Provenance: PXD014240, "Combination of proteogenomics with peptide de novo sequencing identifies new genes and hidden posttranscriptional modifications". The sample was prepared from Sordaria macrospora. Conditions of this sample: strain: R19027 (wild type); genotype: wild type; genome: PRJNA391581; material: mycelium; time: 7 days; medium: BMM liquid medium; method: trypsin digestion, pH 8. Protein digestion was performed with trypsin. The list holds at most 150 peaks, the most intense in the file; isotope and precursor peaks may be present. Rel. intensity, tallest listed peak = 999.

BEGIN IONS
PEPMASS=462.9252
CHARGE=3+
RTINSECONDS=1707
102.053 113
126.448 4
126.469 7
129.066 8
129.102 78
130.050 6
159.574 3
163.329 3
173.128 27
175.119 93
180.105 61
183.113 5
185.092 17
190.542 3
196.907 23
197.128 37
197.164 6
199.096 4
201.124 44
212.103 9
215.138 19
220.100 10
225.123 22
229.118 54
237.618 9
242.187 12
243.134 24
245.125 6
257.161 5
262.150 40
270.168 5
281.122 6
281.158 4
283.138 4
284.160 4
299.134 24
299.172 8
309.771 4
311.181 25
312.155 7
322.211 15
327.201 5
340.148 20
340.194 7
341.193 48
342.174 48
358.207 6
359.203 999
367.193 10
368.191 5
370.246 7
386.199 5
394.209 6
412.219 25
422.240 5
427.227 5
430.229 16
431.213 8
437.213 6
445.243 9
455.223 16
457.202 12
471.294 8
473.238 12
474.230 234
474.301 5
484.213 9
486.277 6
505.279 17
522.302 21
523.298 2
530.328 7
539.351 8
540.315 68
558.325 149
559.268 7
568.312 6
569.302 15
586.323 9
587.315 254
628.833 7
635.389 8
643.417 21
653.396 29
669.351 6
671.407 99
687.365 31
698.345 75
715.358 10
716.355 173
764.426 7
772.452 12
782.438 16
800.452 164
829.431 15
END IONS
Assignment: LKGATSLEIDPSR (0.98)
Formula: C59H103N17O21
Bond coverage: 10 of 12
From protein: Uncharacterized protein (SMACR_01567, A0A8S9A1I9)
Taxon: Sordaria macrospora
Observed mass: 1385.754 Da
Residues whose order the peaks leave open: L1-K2, G3-A4
Annotated peaks: 102.053 imm. E, 129.066 internal-GA, 173.128 internal-SL-CO, 175.119 y1, 180.105 y3^2, 183.113 internal-SL-H2O, 185.092 internal-PS, 201.124 internal-SL, 215.138 internal-LE-CO, 225.123 internal-LE-H2O, 229.118 internal-ID, 237.618 y4^2, 242.187 b2, 243.134 internal-LE, 245.125 y2-NH3, 257.161 internal-KGA, 262.150 y2, 327.201 b7-H2O^2, 341.193 y3-H2O, 342.174 y3-NH3, 358.207 internal-KGAT, 359.203 y3, 370.246 b4, 431.213 internal-TSLE, 457.202 y4-NH3, 471.294 b5, 474.230 y4, 530.328 a6, 540.315 b6-H2O, 558.325 b6, 569.302 y5-H2O, 587.315 y5, 628.833 y12-NH3^2, 643.417 a7, 653.396 b7-H2O, 671.407 b7, 698.345 y6-H2O, 716.355 y6, 772.452 a8, 782.438 b8-H2O, 800.452 b8